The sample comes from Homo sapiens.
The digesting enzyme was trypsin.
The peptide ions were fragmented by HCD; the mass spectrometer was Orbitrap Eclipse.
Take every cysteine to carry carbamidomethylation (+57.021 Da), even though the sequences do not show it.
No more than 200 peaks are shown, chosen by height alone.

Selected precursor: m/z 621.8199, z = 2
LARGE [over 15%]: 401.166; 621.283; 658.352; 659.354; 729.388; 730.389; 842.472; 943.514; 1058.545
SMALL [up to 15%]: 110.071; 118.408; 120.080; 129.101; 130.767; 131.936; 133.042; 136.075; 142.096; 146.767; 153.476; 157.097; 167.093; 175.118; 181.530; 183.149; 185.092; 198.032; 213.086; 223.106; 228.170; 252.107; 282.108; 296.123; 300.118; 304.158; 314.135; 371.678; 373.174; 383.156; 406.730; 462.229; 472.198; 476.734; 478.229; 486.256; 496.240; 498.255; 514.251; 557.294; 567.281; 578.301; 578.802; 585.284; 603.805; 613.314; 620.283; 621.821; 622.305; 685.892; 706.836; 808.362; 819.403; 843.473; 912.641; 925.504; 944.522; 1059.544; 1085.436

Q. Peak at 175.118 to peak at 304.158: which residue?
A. gap=129.040; residue=glutamate (E); residue mass=129.043

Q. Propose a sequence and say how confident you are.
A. {"SPDTLAPVASER": 0.99}

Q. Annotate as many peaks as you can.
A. 157.097 a2, 175.118 y1, 185.092 b2, 213.086 PD internal, 282.108 b3-H2O, 296.123 PDT-H2O internal, 300.118 b3, 304.158 y2, 314.135 PDT internal, 373.174 a4, 383.156 b4-H2O, 401.166 b4, 462.229 y4, 486.256 a5, 496.240 b5-H2O, 498.255 PDTLA internal, 514.251 b5, 557.294 a6, 567.281 b6-H2O, 578.301 y11++, 578.802 y11++ M+1, 585.284 b6, 621.821 parent++, 658.352 y6, 659.354 y6 M+1, 729.388 y7, 730.389 y7 M+1, 842.472 y8, 843.473 y8 M+1, 925.504 y9-H2O, 943.514 y9, 944.522 y9 M+1, 1058.545 y10, 1059.544 y10 M+1